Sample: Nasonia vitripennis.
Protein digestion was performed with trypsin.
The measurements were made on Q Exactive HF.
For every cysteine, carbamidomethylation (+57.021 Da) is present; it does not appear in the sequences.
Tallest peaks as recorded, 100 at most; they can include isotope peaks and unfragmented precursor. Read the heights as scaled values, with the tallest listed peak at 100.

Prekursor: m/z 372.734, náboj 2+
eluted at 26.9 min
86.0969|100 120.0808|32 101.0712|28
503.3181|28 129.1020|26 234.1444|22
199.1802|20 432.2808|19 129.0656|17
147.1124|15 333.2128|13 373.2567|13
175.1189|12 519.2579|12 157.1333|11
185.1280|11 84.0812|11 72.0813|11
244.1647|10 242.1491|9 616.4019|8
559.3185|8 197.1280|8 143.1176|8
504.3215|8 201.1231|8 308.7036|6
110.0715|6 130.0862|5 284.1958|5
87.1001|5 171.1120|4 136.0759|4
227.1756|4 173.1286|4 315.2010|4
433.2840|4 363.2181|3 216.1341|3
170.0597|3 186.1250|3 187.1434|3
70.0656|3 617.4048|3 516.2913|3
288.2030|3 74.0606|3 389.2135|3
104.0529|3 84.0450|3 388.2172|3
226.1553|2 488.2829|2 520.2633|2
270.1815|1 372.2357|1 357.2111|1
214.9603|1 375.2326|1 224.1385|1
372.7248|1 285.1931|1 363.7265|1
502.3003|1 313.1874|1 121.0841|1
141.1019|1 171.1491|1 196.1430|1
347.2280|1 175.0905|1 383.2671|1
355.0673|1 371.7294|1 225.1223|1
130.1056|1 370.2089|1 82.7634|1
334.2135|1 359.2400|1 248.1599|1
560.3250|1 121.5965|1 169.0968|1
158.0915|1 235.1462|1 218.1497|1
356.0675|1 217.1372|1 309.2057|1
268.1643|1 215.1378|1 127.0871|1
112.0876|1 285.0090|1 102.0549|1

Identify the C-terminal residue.
K, that is, lysine.

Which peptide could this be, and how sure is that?
GALAVVSK
Confidence in the match: 0.99

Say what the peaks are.
86.0969 is immonium L/I | 101.0712 is a2 | 503.3181 is y5 | 129.1020 is y1-18 | 234.1444 is y2 | 432.2808 is y4 | 129.0656 is b2 | 147.1124 is y1 | 333.2128 is y3 | 157.1333 is AL-28 internal | 185.1280 is AL internal | 84.0812 is immonium K-17 | 72.0813 is immonium V | 242.1491 is b3 | 616.4019 is y6 | 143.1176 is AV-28 internal | 504.3215 is y5 iso1 | 308.7036 is y6(2+) | 130.0862 is y1-17 | 284.1958 is LAV internal | 87.1001 is immonium L/I iso1 | 171.1120 is AV internal | 315.2010 is y3-18 | 433.2840 is y4 iso1 | 216.1341 is y2-18 | 617.4048 is y6 iso1 | 270.1815 is AVV internal | 357.2111 is AVVS internal | 224.1385 is b3-18 | 285.1931 is a4 | 363.7265 is prec-18(2+) | 313.1874 is b4 | 383.2671 is LAVV internal | 130.1056 is y1-18 iso1 | 334.2135 is y3 iso1 | 235.1462 is y2 iso1 | 217.1372 is y2-18 iso1 | 309.2057 is y6(2+) iso1

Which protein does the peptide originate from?
Dolichyl-diphosphooligosaccharide--protein glycosyltransferase subunit DAD1 (100115214, A0A7M7G568), residues 2 to 9.

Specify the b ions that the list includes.
b2, b3 and b4.

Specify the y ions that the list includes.
y1, y2, y3, y4, y5 and y6.